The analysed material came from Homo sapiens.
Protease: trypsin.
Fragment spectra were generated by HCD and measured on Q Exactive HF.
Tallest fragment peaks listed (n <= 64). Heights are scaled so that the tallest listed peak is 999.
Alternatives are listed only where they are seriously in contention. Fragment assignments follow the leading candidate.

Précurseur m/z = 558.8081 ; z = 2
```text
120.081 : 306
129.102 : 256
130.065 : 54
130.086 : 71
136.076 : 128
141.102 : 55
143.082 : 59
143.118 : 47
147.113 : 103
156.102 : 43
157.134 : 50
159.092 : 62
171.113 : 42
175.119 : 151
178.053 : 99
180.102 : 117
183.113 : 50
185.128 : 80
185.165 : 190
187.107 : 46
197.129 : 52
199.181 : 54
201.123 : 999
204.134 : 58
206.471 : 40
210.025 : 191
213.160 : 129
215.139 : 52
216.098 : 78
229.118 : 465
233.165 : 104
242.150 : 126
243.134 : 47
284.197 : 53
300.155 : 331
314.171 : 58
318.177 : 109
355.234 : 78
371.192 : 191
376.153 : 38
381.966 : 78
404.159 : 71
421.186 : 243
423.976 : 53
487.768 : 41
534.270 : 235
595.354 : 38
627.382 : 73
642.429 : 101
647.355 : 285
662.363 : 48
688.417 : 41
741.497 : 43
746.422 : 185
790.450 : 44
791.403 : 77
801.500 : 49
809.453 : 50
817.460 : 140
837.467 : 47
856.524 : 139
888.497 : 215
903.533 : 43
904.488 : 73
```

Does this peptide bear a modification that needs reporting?
No.

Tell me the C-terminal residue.
Lysine (K)

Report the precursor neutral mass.
Multiplying (m/z − 1.00728) by 2 gives a neutral mass of 1115.602 Da.

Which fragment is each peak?
y1 +K at 147.113, y2 +G at 204.134, y3 +N at 318.177, y4 +C at 421.186, y5 +I at 534.270, y6 +L at 647.355, y7 +V at 746.422, y8 +A at 817.460, y9 +A at 888.497, b2 +DI at 229.118, b3 +A at 300.155, b4 +A at 371.192, y1-H2O at 129.102, y1-NH3 at 130.086, y2-NH3 at 187.107, y4-NH3 at 404.159, a2 at 201.123, internal-AA at 143.082, internal-AV-CO at 143.118, internal-IA-CO at 157.134, internal-AV at 171.113, internal-IA at 185.128, internal-VL-CO at 185.165, internal-VL at 213.160, internal-AAV at 242.150, internal-AVL at 284.197, internal-IAAV at 355.234

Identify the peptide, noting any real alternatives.
DIAAVLICNGK
Probability correct: 99%

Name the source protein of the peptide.
NACHT, LRR and PYD domains-containing protein 9 (NLRP9, Q7RTR0), residues 847 to 857.

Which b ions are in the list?
b2, b3 and b4.

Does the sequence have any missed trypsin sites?
No, none.

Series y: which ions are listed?
y1, y2, y3, y4, y5, y6, y7, y8 and y9.